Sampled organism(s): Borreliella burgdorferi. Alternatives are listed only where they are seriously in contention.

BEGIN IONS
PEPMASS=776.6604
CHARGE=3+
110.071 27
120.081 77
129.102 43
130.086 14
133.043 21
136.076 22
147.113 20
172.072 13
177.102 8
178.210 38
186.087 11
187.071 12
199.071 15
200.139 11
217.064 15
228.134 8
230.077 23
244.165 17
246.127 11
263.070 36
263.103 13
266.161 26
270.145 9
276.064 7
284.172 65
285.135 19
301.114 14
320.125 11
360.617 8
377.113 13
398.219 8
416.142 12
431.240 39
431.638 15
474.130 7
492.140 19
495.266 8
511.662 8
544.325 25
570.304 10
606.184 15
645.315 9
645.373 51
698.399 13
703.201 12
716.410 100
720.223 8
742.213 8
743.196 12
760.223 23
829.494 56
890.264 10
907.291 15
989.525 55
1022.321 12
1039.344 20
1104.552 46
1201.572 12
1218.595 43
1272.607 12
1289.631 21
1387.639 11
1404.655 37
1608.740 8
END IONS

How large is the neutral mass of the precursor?
2326.959 Da, calculated as (m/z − 1.00728) × 3.

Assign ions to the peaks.
147.113: y1 +K
284.172: y2 +H
431.240: y3 +F
544.325: y4 +L
645.373: y5 +T
716.410: y6 +A
829.494: y7 +L
989.525: y8 +C[Carbamidomethyl]
495.266: y8(2+)
1104.552: y9 +D
1218.595: y10 +N
1289.631: y11 +A
645.315: y11(2+)
1404.655: y12 +D
1608.740: y14 +GF
263.070: b2 +M[Oxidation]D
377.113: b3 +N
492.140: b4 +D
606.184: b5 +N
720.223: b6 +N
1039.344: b9 +GFD
129.102: y1-H2O
130.086: y1-NH3
266.161: y2-H2O
698.399: y6-H2O
1201.572: y10-NH3
1272.607: y11-NH3
1387.639: y12-NH3
199.071: b2-CH4SO
474.130: b4-H2O
703.201: b6-NH3
760.223: b7-NH3
907.291: b8-NH3
1022.321: b9-NH3
172.072: internal NG
186.087: internal AN
187.071: internal DA
230.077: internal DN
263.103: internal FD
276.064: internal DC[Carbamidomethyl]
285.135: internal FH
301.114: internal DAN
320.125: internal GFD
398.219: internal LFH
416.142: internal DAND
110.071: imm H
120.081: imm F
133.043: imm C(cam)

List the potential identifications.
M[Oxidation]DNDNNGFDANDC[Carbamidomethyl]LATLFHK 99%

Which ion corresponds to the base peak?
m/z 716.410 corresponds to y6, i.e. the last 6 residues (ATLFHK), charge 1+.

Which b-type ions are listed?
b2, b3, b4, b5, b6 and b9.

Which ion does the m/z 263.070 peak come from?
mz=263.070; ion=b2; description=the first 2 residues (MD), charge 1+

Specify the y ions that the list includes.
y1, y2, y3, y4, y5, y6, y7, y8, y9, y10, y11, y12 and y14.